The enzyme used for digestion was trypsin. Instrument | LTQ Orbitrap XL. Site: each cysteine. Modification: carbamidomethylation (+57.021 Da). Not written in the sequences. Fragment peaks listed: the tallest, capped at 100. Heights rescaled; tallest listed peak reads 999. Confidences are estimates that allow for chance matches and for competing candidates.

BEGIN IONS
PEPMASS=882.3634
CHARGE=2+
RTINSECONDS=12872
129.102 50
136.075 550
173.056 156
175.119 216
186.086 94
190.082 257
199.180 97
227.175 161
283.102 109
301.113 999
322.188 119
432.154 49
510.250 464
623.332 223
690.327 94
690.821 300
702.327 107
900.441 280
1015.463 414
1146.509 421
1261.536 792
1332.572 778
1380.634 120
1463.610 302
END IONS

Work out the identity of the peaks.
y1+	175.119
y2+	322.188
y4+	510.250
y5+	623.332
y7+	900.441
y8+	1015.463
y9+	1146.509
y10+	1261.536
y11+	1332.572
y12+	1463.610
b2+	173.056
b3+	301.113
b4+	432.154
b3-H2O+	283.102
int. GQ	186.086
Y immonium	136.075

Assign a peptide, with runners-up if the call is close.
DGQMADMDNYLGMFR - 0.99

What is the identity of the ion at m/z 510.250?
Ion: y4+. m/z: 510.250. Corresponds to the last 4 residues (GMFR), charge 1+.

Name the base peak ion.
The ion b3+ accounts for m/z 301.113: the first 3 residues (DGQ), charge 1+.